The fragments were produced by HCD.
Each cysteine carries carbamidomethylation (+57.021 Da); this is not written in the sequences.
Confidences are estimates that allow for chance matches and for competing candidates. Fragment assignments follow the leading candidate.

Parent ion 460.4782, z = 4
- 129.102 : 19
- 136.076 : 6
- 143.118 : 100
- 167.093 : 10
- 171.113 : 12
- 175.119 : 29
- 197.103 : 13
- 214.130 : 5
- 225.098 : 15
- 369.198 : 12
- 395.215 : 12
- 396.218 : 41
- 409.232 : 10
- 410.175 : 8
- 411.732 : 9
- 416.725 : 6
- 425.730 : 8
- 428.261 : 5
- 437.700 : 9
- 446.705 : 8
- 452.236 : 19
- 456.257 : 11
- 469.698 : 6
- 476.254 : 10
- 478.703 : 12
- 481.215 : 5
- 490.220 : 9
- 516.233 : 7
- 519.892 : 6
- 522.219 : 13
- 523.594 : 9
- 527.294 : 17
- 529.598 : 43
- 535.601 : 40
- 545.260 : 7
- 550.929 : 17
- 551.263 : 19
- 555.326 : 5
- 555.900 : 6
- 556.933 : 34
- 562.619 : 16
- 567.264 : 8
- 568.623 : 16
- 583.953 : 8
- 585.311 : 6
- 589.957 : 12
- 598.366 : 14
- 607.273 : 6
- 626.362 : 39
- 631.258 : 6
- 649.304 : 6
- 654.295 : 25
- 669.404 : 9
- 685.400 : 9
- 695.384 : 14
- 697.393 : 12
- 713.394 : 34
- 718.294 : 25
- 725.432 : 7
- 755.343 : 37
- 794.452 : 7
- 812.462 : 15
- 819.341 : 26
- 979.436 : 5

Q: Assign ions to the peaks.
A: 369.198 = y3+ +HRG, 516.233 = y4+ +M[+15.9949], 631.258 = y5+ +D, 718.294 = y6+ +S, 819.341 = y7+ +T, 410.175 = y7++, 478.703 = y8++ +H, 522.219 = y9++ +S, 607.273 = y11++ +AV, 556.933 = y15+++, 589.957 = y16+++ +V, 171.113 = b2+ +AV, 626.362 = b6+, 697.393 = b7+ +A, 214.130 = y2-H2O+, 452.236 = y4-CH4SO+, 567.264 = y5-CH4SO+, 654.295 = y6-CH4SO+, 755.343 = y7-CH4SO+, 446.705 = y8-CH4SO++, 469.698 = y8-H2O++, 979.436 = y9-CH4SO+, 490.220 = y9-CH4SO++, 143.118 = a2+, 598.366 = a6+, 669.404 = a7+, 456.257 = int(GRLE)

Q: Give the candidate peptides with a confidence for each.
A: AVGRLEAVSHTSDM[+15.9949]HRG
Certainty: 99%

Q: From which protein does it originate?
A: Adenylyl cyclase-associated protein 1 (CAP1, Q01518), residues 14 to 30.

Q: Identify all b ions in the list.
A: b2, b6 and b7.

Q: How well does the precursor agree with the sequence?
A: m/z (calc) = 460.4786; error = -0.9 ppm.

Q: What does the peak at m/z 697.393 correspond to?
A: The ion b7+ gives the peak at m/z 697.393; it corresponds to the first 7 residues (AVGRLEA), charge 1+.